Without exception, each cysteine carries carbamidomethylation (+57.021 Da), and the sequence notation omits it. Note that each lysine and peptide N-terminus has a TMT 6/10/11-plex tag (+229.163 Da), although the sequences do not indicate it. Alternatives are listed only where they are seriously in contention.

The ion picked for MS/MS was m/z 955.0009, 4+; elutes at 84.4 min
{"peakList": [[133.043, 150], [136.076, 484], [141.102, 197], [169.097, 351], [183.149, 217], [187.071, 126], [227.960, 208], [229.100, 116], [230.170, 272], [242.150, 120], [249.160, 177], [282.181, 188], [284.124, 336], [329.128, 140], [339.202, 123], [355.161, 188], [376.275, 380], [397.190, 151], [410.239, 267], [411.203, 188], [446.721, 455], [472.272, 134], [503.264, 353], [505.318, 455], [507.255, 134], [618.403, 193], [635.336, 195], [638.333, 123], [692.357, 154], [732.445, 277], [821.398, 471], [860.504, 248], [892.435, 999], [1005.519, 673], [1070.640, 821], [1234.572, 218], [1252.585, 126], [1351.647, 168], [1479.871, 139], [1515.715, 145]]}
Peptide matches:
1) NQYGEAICSVYIQPEGAPMPALQPIQNLEK: secure, 99%
Mods: only the fixed ones
Molecular formula: C164[13C]8H272N40[15N]2O51S2
Theoretical neutral mass: 3815.9632 Da
Error: +3.0 ppm
Explained intensity: 81%
Cleavages seen: 15 of 29
Protein's organism: Drosophila melanogaster
Residues the ladder does not order: N1-Q2, C8-S9, Y11-M19, P20-Q23, P24-I25
Matched peaks: 133.043 imm(C(cam)); 136.076 imm(Y); 141.102 internal AP-CO; 169.097 internal AP; 187.071 internal GE; 229.100 internal PM; 230.170 tag ion; 242.150 internal IQ; 282.181 internal PAL; 284.124 internal PEG; 339.202 internal IQP; 355.161 internal QPE; 376.275 y1; 397.190 internal APMP; 410.239 internal PALQ; 472.272 b2; 505.318 y2; 618.403 y3; 635.336 b3; 638.333 internal PMPALQ; 692.357 b4; 732.445 y4; 821.398 b5; 860.504 y5; 892.435 b6; 1005.519 b7; 1070.640 y7; 1234.572 b9-H2O; 1252.585 b9; 1351.647 b10; 1479.871 y11

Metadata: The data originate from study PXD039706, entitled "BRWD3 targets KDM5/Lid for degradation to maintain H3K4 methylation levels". Sample source (organism): Drosophila melanogaster. Cleaved with trypsin. Instrument: Orbitrap Fusion; fragmentation: HCD.